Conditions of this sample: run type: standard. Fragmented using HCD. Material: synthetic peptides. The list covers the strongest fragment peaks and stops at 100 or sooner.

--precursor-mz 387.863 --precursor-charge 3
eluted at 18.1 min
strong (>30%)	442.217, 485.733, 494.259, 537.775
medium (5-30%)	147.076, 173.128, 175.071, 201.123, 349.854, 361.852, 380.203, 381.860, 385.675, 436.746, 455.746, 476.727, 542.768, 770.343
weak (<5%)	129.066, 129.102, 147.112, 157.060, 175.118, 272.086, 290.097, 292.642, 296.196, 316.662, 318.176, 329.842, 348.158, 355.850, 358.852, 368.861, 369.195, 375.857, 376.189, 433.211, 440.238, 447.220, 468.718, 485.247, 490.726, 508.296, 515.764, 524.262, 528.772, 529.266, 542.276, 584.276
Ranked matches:
1. SSDLYRHQR (near certain)
Modifications: none | Molecular formula: C48H76N18O16 | Calculated monoisotopic mass: 1160.5687 Da
Marked peaks: {"147.08": "a2", "157.06": "b2-H2O", "175.07": "b2", "175.12": "y1", "272.09": "b3-H2O", "290.10": "b3", "329.84": "y7^3+", "358.85": "y8^3+", "380.20": "y5^2+", "381.86": "precursor-H2O^3+", "436.75": "y6^2+", "440.24": "y3", "494.26": "y7^2+", "528.77": "y8-H2O^2+", "529.27": "y8-NH3^2+", "537.78": "y8^2+"}